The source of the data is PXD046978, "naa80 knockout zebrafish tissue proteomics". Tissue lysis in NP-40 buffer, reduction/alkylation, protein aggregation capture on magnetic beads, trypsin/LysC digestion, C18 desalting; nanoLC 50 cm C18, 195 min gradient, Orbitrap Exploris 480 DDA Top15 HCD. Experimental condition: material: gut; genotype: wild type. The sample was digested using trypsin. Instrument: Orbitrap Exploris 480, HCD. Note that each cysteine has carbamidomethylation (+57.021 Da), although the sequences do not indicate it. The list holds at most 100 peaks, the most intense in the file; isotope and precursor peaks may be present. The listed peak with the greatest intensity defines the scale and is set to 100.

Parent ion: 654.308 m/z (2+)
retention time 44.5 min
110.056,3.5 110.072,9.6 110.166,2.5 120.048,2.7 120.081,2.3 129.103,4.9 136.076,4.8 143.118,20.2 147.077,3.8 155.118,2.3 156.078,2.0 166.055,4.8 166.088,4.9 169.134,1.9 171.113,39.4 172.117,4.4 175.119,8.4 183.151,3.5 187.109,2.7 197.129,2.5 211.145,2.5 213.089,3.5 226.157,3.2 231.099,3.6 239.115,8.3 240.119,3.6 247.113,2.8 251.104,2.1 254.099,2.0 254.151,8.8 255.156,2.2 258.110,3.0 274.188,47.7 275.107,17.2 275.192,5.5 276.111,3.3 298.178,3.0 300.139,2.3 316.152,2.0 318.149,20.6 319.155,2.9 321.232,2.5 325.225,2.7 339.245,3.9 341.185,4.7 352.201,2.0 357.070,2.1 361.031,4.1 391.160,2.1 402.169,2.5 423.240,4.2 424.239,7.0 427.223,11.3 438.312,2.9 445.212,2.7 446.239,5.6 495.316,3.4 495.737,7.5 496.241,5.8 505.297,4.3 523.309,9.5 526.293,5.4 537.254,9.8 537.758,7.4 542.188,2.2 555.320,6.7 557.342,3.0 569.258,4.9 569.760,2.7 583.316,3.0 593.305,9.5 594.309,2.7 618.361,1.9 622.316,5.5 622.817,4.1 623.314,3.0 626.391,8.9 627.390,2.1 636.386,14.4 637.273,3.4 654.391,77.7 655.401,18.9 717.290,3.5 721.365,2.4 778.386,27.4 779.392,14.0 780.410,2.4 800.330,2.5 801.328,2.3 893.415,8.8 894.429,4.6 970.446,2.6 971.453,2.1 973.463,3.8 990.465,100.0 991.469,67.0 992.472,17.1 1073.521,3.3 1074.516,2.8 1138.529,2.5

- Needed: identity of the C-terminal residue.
  Arginine [R].

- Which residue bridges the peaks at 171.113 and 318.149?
  The spacing comes out at 147.036. That corresponds to methionine (M) with oxidation, residue mass 147.035.

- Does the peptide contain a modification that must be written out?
  Yes. Modification list: oxidation on M3.

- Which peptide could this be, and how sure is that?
  AVM(ox)PDGQFGDVR 99%

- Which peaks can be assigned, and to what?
  175.119 is y1, 274.188 is y2, 446.239 is y4, 593.305 is y5, 721.365 is y6, 778.386 is y7, 893.415 is y8, 990.465 is y9, 495.737 is y9²⁺, 569.258 is y10²⁺, 171.113 is b2, 318.149 is b3, 537.254 is y10-CH4SO²⁺, 254.151 is b3-CH4SO, 300.139 is b3-H2O, 143.118 is a2, 213.089 is PD internal, 247.113 is VM(ox) internal, 120.081 is imm. F, 172.117 is b2 13C, 255.156 is b3-CH4SO 13C, 275.192 is y2 13C, 319.155 is b3 13C, 496.241 is y9²⁺ 13C, 537.758 is y10-CH4SO²⁺ 13C, 569.760 is y10²⁺ 13C, 594.309 is y5 13C, 779.392 is y7 13C, 991.469 is y9 13C, 992.472 is y9 13C2

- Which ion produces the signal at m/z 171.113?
  m/z 171.113 corresponds to b2, i.e. the first 2 residues (AV), charge 1+.

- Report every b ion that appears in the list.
  b2 and b3.